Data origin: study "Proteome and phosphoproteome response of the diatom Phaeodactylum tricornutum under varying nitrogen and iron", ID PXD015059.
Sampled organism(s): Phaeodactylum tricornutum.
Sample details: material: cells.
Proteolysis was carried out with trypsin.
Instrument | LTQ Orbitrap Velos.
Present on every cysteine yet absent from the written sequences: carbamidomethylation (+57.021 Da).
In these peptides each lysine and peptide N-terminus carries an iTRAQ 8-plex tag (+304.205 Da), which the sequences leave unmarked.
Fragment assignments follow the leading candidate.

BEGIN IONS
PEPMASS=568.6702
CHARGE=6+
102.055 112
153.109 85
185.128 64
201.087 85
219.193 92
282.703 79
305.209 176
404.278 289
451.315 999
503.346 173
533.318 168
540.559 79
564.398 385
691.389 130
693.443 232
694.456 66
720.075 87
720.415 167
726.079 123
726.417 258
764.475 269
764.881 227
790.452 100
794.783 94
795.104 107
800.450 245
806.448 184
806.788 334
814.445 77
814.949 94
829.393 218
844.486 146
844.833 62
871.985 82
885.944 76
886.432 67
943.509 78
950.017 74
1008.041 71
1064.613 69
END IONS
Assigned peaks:
102.055	imm E
185.128	int IA
201.087	int AE
282.703	y2^2+
305.209	whole tag
404.278	b1
451.315	y1
533.318	b2
564.398	y2
691.389	b4
693.443	y3
726.079	b15^3+
726.417	b15^3+ isotope
764.475	y4
790.452	b5
806.448	b18^3+
806.788	b18^3+ isotope
Candidate: VETGVIKPGIHAM[Oxidation]FAPSGIIAEIK (prob. 0.90)
PTMs: oxidation on M13
Elemental formula: C135[13C]21H260N37[15N]3O41S
Calculated mass: 3405.9826 Da
Precursor error: -1.5 ppm
Bond coverage: 10 of 23
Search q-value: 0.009
Order taken from the database: T3-G4, I6-A15, P16-G18